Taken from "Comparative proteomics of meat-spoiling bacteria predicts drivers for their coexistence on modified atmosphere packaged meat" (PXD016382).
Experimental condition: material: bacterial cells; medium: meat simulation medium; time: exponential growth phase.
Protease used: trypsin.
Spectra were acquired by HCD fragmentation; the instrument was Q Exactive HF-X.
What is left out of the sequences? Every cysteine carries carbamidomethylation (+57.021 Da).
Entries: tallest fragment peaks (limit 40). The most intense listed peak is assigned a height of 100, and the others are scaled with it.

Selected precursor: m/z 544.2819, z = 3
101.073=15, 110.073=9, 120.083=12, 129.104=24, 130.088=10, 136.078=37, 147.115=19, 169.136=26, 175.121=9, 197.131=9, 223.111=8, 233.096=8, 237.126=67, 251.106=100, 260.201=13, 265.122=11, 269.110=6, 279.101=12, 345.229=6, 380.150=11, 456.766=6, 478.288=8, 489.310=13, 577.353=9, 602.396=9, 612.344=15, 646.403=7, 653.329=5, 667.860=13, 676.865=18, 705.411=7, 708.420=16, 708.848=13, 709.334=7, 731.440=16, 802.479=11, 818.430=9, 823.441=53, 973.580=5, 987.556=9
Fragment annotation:
147.12: y1
260.20: y2
489.31: y4
602.40: y5
731.44: y6
973.58: y8
612.34: y10(2+)
676.87: y11(2+)
279.10: b2
129.10: y1-H2O
130.09: y1-NH3
478.29: y8-H2O(2+)
667.86: y11-H2O(2+)
251.11: a2
380.15: a3
101.07: Q immonium
136.08: Y immonium
Proposed sequence: DYESYNKEITQLK
Estimated confidence: 60%
Also possible: DYESYNKELTQLK (30%)
Mass alone cannot separate the I and L versions.
Precursor neutral mass: 1629.824 Da